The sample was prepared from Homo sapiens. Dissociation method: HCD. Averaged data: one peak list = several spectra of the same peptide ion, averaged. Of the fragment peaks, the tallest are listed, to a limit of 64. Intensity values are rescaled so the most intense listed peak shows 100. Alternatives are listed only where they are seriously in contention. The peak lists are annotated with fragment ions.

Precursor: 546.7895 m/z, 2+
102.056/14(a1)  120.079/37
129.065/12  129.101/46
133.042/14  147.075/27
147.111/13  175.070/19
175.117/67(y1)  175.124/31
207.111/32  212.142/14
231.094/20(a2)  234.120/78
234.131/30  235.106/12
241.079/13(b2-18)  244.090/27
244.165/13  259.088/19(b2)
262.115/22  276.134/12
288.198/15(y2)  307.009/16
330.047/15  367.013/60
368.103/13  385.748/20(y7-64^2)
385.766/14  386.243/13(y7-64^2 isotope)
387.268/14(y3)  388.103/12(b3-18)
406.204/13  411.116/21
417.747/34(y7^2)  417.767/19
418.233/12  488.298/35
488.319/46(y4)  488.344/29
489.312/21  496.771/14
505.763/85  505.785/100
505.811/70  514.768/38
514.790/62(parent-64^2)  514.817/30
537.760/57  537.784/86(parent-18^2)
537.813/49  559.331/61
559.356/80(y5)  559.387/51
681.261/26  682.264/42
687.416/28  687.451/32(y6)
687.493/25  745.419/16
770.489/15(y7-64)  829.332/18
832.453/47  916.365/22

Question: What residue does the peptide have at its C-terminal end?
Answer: Arginine, R.

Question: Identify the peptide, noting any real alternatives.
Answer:
1) EEM[+15.9949]KATVIR: 99%

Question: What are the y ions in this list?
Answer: y1, y2, y3, y4, y5, y6 and y7.

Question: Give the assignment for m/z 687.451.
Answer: What appears at m/z 687.451 is y6, namely the last 6 residues (KATVIR), charge 1+.

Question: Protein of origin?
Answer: Keratin, type II cuticular Hb3 (KRT83, P78385), residues 307 to 315 (shared; other genes: 4).

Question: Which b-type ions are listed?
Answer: b2.